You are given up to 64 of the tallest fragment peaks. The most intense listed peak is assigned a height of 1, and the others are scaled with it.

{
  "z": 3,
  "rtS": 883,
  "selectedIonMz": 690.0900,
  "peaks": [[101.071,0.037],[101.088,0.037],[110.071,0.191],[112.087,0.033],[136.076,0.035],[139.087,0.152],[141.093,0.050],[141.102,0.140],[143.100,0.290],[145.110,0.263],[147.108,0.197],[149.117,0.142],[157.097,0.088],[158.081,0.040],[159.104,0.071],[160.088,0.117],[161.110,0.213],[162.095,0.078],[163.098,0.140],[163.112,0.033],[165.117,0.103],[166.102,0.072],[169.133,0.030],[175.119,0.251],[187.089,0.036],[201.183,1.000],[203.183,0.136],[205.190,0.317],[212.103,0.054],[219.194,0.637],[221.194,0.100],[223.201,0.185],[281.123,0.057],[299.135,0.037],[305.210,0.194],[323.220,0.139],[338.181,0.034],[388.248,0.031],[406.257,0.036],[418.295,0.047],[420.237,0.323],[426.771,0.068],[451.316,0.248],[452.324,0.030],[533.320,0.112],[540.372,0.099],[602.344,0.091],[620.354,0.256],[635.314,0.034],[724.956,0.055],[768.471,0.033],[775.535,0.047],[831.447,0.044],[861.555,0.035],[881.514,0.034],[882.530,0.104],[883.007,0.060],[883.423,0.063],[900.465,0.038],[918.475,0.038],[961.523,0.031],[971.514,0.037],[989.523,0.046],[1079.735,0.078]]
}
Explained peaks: 420.237 b(1) | 620.354 b(3) | 451.316 y(1) | 305.210 whole tag | 533.320 b(2) | 540.372 y(4) 2+ | 602.344 b(3)-H2O | 1079.735 y(4) | 724.956 y(8) 2+ | 989.523 b(7) | 831.447 b(5) | 900.465 b(6)-H2O | 918.475 b(6) | 971.514 b(7)-H2O | 768.471 y(9) 2+ | 961.523 a(7)
Candidate peptides:
  [iTRAQ8plex]-DLSPNSAPVK[iTRAQ8plex]K[iTRAQ8plex] (confidence 99%)
Calculated monoisotopic mass: 2067.2456 Da
Explained intensity: 22%
Cleavages seen: 7 of 10
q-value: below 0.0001
Stretches of unproven order: P4-N5, P8-K10

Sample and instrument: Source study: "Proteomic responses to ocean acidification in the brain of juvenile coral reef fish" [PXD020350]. The biological material was derived from Acanthochromis polyacanthus. Sample conditions: material: whole brain; time: juvenile, 5 weeks old; extract: protein, tryptic peptides, SCX fractionated; mixed channels: control and elevated CO2 (short-term, long-term, inter-generational) for sensitive and tolerant parental phenotypes. Protease: trypsin. Run on Q Exactive HF.